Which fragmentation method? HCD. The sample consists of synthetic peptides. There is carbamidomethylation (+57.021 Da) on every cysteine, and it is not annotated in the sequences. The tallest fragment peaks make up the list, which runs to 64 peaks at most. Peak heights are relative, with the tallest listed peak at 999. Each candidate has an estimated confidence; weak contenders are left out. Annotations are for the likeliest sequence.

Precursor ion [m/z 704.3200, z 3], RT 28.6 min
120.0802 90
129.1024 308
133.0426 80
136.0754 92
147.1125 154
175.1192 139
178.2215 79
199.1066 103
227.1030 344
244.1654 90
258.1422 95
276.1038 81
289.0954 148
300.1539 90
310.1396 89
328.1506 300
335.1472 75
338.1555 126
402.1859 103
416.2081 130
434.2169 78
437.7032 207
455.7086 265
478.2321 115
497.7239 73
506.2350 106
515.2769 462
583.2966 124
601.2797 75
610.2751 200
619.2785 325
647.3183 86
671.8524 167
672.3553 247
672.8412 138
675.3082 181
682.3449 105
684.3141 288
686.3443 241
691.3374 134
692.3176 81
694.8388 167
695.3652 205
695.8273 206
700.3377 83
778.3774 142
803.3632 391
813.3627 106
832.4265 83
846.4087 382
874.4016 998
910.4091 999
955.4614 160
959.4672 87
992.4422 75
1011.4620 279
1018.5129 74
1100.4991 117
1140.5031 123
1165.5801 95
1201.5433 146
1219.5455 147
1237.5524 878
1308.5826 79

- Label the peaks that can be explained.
  175.1192: y(1); 335.1472: y(2); 434.2169: y(3); 684.3141: y(5); 813.3627: y(6); 910.4091: y(7); 455.7086: y(7) 2+; 1011.4620: y(8); 506.2350: y(8) 2+; 1140.5031: y(9); 1237.5524: y(10); 619.2785: y(10) 2+; 1308.5826: y(11); 416.2081: b(3); 515.2769: b(4); 258.1422: b(4) 2+; 675.3082: b(5); 338.1555: b(5) 2+; 803.3632: b(6); 402.1859: b(6) 2+; 874.4016: b(7); 437.7032: b(7) 2+; 1100.4991: b(9); 1201.5433: b(10); 601.2797: b(10) 2+; 497.7239: y(8)-NH3 2+; 1219.5455: y(10)-H2O; 610.2751: y(10)-H2O 2+; 846.4087: a(7); 199.1066: int TP; 227.1030: int PE; 289.0954: int CQ; 310.1396: int PET-H2O; 328.1506: int PET; 133.0426: imm C(cam); 136.0754: imm Y

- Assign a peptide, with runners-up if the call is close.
  RCVVCQAPETPESYVCR
How sure: high

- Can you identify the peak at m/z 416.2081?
  Identity of m/z 416.2081: b(3) - the first 3 residues (RCV), charge 1+.

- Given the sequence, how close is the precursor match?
  Calc. m/z 704.3204, error -0.6 ppm.